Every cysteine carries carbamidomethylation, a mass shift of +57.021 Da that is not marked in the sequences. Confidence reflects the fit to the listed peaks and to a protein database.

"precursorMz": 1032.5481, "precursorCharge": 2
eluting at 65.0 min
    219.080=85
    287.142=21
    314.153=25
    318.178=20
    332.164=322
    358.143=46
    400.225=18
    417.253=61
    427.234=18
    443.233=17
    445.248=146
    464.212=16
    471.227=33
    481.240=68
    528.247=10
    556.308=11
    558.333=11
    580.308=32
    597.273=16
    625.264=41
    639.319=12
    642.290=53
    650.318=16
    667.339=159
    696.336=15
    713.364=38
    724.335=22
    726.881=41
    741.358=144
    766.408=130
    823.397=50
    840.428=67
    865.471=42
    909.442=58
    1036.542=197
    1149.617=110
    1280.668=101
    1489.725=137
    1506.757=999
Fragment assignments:
219.080	b2
314.153	b3-H2O
318.178	y3
332.164	b3
358.143	int. PEM
417.253	a4
427.234	b4-H2O
445.248	b4
464.212	y4-NH3
471.227	int. IPEM
481.240	y4
528.247	int. PEMIG
558.333	b5
580.308	y5
642.290	int. PEMIGN
650.318	y6-NH3
667.339	y6
766.408	y7
865.471	y8
1036.542	y10
1149.617	y11
1280.668	y12
1489.725	y14-NH3
1506.757	y14
Candidate peptides: {"SMLIIPEMIGNVVSVYNGK": "firm"}
Mods: none; Formula: C92H154N22O27S2; Theoretical neutral mass: 2063.0795 Da; Precursor mass error: +1.0 ppm; Explained intensity: 83%; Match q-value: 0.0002; Protein: 40S ribosomal protein S15 (PPAR00522_LOCUS2500, A0A7S0UPX5); Location: 93-111; Order not shown by the fragments: S1-M2, P6-E7, G10-N11, N17-K19

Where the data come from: The sample was obtained from Polytomella sp. SAG 198.80. Sample conditions: strain: SAG 198.80; material: cells; medium: HAP medium with acetate (1 gC/L); time: exponential growth phase. Enzyme used for proteolysis: trypsin. MS used: Q Exactive HF.